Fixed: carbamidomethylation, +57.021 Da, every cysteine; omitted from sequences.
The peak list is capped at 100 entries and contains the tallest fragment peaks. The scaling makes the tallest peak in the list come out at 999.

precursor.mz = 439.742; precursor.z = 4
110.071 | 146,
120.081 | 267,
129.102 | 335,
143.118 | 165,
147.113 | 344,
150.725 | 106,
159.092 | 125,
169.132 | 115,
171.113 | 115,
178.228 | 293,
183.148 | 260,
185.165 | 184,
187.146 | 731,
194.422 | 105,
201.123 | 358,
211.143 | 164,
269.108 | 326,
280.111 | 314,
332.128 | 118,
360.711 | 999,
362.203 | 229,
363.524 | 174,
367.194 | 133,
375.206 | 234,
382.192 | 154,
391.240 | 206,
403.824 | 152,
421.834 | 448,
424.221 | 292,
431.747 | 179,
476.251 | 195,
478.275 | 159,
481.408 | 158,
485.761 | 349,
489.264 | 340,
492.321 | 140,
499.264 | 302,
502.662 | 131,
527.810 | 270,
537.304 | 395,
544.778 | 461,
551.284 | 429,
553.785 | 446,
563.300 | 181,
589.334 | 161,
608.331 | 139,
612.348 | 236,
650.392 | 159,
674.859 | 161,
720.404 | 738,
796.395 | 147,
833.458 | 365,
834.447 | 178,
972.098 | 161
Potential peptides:
- LPPTAGLEDLHIHSQK - 99%
Molecular formula: C78H126N22O24 | Cleavages seen: 10 of 15 | Source protein: Adhesion G-protein coupled receptor G1 (Adgrg1, Q8K209) | Residues: 240-255 | Residues the ladder does not order: L1-P2, P3-G6, S14-Q15
Labelled peaks: H immonium (110.071) | y1-H2O (129.102) | y1 (147.113) | a2 (183.148) | b2 (211.143) | y3 (362.203) | y6++ (375.206) | b4-H2O (391.240) | int(PPTAG) (424.221) | y7++ (431.747) | y8++ (489.264) | y4 (499.264) | b6 (537.304) | y9-H2O++ (544.778) | y9++ (553.785) | y5 (612.348) | b7 (650.392)

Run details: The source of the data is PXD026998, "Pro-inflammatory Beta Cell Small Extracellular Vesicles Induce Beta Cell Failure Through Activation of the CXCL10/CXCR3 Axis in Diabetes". The sample was obtained from Mus musculus. Pelleted small EVs lysed in 2% SDS, BCA quantified, trypsin digested overnight; nanoLC-MS/MS on Orbitrap Fusion Lumos in data-dependent mode; MaxQuant/Andromeda search against mouse SwissProt, label-free with match between runs. Sample details: strain: MIN6; material: small extracellular vesicles from beta cells. Digested with trypsin. The peptide ions were fragmented by HCD; the mass spectrometer was Orbitrap Fusion Lumos.